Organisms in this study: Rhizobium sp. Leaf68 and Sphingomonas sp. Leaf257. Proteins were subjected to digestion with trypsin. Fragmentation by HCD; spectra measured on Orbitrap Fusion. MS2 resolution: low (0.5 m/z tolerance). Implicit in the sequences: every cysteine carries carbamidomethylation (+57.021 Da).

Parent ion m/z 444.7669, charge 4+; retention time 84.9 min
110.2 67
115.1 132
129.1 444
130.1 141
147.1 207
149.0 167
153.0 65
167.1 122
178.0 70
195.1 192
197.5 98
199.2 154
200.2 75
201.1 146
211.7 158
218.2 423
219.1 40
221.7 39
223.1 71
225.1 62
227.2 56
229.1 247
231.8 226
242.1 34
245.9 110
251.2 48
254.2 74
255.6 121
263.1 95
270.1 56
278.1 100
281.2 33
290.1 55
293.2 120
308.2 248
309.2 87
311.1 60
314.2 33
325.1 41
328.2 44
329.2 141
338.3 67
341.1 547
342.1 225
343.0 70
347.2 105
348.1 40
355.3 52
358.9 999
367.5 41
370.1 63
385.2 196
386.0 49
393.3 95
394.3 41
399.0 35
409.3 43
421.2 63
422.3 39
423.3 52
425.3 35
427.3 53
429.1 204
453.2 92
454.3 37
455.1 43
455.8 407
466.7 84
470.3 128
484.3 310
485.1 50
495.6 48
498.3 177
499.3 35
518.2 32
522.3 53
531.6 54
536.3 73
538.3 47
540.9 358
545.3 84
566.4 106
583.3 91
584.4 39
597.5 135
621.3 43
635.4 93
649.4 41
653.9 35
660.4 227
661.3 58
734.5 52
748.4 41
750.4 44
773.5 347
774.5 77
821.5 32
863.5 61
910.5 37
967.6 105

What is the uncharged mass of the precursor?
It is 1775.038 Da, since (m/z − 1.00728) × 4 gives that value.

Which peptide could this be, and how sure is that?
LKPMLLLGHLDVVEAK
How sure: 0.99

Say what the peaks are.
147.1	y1
218.2	y2
347.2	y3
545.3	y5
660.4	y6
773.5	y7
910.5	y8
455.8	y8++
967.6	y9
484.3	y9++
540.9	y10++
597.5	y11++
653.9	y12++
242.1	b2
470.3	b4
583.3	b5
129.1	y1-H2O
201.1	y2-NH3
329.2	y3-H2O
453.2	b4-NH3
566.4	b5-NH3
454.3	b4-NH3 iso1
584.4	b5 iso1
661.3	y6 iso1
774.5	y7 iso1

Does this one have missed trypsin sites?
No site was missed.

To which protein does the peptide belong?
M20/M25/M40 family metallo-hydrolase (HKX05_11845, A0A7Y7QUU6, Sphingomonas sanguinis), residues 101 to 116 (other genes whose proteins hold it: 2).

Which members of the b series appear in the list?
b2, b4 and b5.

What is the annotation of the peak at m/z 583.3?
The peak at m/z 583.3 is the ion b5, which here means the first 5 residues (LKPML), charge 1+.